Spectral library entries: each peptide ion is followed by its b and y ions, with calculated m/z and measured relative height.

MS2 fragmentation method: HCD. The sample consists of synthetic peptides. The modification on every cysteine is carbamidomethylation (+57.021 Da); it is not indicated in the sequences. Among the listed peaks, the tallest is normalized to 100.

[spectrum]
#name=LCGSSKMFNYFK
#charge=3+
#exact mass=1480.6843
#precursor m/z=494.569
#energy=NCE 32
Product m/z	intensity	assignment
684.807	100	y11^2
604.792	72	y10^2
147.113	49	y1
294.181	45	y2
849.396	45	y6
718.356	37	y5
274.122	22	b2
571.287	21	y4
576.281	15	y9^2
457.245	14	y3
532.765	13	y8^2
489.249	9	y7^2
1064.523	9	y8
977.491	8	y7
1151.555	4	y9
764.343	2	b7
1025.454	2	b9
1208.577	2	y10
418.175	1	b4

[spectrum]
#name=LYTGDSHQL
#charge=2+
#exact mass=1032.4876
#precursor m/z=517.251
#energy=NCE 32
Product m/z	intensity	assignment
757.348	100	y7
656.300	36	y6
277.155	34	b2
484.251	23	y4
920.411	22	y8
397.219	19	y3
902.400	15	b8
451.704	14	b8^2
132.102	13	y1
260.160	8	y2
599.278	8	y5

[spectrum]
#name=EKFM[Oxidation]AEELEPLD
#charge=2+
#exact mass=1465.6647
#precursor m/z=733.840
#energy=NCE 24
Product m/z	intensity	assignment
344.182	100	y3
1123.498	45	b9
610.779	12	b10^2
994.455	7	b8
247.129	5	y2
473.224	5	y4
667.321	5	b11^2
562.252	4	b9^2
752.328	4	b6
881.371	4	b7
552.249	3	b4
715.351	3	y6
623.286	2	b5
497.731	1	b8^2

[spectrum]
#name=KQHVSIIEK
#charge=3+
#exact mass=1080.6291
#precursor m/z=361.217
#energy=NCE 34
Product m/z	intensity	assignment
147.113	100	y1
394.220	74	b3
276.155	69	y2
389.239	62	y3
589.356	40	y5
580.320	19	b5
502.324	16	y4
290.664	14	b5^2
693.404	12	b6
197.614	9	b3^2
257.161	9	b2
688.424	9	y6
493.288	7	b4
468.269	5	b8^2
247.148	3	b4^2
413.245	3	y7^2
477.274	2	y8^2

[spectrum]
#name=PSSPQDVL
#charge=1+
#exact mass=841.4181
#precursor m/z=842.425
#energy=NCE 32
Product m/z	intensity	assignment
571.309	100	y5
612.262	77	b6
497.235	35	b5
711.331	31	b7
658.341	18	y6
272.124	15	b3
185.092	11	b2
474.256	4	y4

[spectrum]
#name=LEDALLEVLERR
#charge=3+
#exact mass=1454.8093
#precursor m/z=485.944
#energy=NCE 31
Product m/z	intensity	assignment
607.349	100	y10^2
671.870	61	y11^2
549.835	24	y9^2
243.134	12	b2
175.119	9	y1
514.317	8	y8^2
331.220	6	y2
457.775	6	y7^2
336.711	3	y5^2
358.161	2	b3
401.233	2	y6^2
429.198	1	b4
542.282	1	b5
573.347	1	y4

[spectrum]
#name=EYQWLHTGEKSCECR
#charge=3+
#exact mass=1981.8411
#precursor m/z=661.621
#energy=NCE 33
Product m/z	intensity	assignment
632.264	100	y10^2
781.846	86	y12^2
711.255	63	y5
688.806	62	y11^2
1126.462	48	y9
563.734	47	y9^2
1025.414	32	y8
624.223	27	y4
839.350	26	y6
845.875	26	y13^2
175.119	25	y1
335.150	21	y2
421.172	16	b3
464.192	15	y3
1263.521	15	y10
420.179	14	y6^2
513.211	12	y8^2
607.251	11	b4
293.113	9	b2
1376.604	7	y11
312.615	6	y4^2

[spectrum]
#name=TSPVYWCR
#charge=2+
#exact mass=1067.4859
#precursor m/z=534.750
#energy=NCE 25
Product m/z	intensity	assignment
440.710	100	y6^2
684.292	24	y4
880.413	19	y6
189.087	7	b2
521.229	7	y3
783.361	6	y5
484.226	4	y7^2
335.150	1	y2
385.208	1	b4